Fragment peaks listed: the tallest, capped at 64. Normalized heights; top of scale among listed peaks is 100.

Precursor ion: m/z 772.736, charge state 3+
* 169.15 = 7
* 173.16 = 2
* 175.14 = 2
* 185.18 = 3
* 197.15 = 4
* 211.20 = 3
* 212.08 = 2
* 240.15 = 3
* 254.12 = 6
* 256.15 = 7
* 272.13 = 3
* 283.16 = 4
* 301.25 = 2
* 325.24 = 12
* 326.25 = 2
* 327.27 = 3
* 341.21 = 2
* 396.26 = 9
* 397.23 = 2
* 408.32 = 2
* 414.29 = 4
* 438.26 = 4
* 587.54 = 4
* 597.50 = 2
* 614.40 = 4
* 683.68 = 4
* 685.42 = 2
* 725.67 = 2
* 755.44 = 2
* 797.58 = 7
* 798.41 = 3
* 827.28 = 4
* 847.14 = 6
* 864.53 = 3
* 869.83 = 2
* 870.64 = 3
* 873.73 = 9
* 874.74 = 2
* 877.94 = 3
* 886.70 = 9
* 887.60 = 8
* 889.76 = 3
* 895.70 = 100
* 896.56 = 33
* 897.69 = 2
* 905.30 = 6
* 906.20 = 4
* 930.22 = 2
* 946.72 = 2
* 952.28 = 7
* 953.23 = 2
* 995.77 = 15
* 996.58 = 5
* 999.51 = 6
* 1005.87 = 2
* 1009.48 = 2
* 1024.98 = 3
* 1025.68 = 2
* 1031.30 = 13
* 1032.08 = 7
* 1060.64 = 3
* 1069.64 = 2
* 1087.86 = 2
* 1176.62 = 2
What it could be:
#1 AAIASIPVGSFESGTTGRPGSTPR (prob. 99%)
Modified residues: none
Molecular formula: C99H162N30O34
Matched intensity: 50%
Bond coverage: 10 of 23
Protein match: Protein capicua homolog (Cic, Q924A2)
Protein's organism: Mus musculus
Neutral mass: 2315.186 Da
Residues whose order the peaks leave open: A1-I3, G9-E12, S13-R18, P19-T22
Identified fragments: y1 (175.14); y2 (272.13); y6 (614.40); y12++ (587.54); y16++ (797.58); y17++ (847.14); y18++ (895.70); y19++ (952.28); y20++ (995.77); y21++ (1031.30); b3 (256.15); b4 (327.27); b5 (414.29); y18-H2O++ (886.70); b5-H2O (396.26); b5-H2O M+1 (397.23)

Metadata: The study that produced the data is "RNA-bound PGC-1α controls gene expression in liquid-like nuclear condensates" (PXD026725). Material from Mus musculus was analysed. The study asks how the C-terminal domain of the transcriptional coactivator PGC-1α binds RNA and assembles protein complexes in muscle cells. Recombinant His-tagged PGC-1α CTD was used to pull down interacting proteins from C2C12 myotube nuclear extracts, with or without RNase treatment, against no-bait controls; TMT proteomics was also performed. Enzymatic digestion was performed using trypsin. Fragment masses are of low resolution, good to about 0.5 m/z.